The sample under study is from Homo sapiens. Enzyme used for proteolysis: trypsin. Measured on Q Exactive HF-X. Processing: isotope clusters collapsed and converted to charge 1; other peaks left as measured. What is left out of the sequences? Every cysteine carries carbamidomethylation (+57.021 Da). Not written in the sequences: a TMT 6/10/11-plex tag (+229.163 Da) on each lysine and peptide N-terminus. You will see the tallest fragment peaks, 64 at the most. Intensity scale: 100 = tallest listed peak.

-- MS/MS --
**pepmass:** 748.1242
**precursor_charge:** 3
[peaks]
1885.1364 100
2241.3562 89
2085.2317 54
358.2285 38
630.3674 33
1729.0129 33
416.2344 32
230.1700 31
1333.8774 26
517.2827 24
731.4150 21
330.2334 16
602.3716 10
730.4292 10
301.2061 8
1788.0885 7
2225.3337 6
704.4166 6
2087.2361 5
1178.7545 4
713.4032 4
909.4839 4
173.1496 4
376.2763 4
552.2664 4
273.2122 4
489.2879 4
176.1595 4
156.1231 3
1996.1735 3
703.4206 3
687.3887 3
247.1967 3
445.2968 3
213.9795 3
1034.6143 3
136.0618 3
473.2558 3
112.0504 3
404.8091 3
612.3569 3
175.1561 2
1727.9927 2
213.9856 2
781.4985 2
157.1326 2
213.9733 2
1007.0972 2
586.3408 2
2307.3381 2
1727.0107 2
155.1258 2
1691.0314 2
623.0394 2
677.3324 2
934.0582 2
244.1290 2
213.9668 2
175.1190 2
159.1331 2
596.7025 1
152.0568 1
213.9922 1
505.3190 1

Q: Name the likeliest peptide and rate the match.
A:
1) QPPEIDKKNEK (99%)

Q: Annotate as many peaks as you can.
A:
* 376.2763 = y1 +K
* 505.3190 = y2 +E
* 1333.8774 = y5 +KKN
* 781.4985 = y7^2 +ID
* 1691.0314 = y8 +E
* 1788.0885 = y9 +P
* 596.7025 = y9^3
* 1885.1364 = y10 +P
* 358.2285 = b1 +Q
* 909.4839 = b6
* 330.2334 = a1
* 552.2664 = PPEID internal
* 230.1700 = intact tag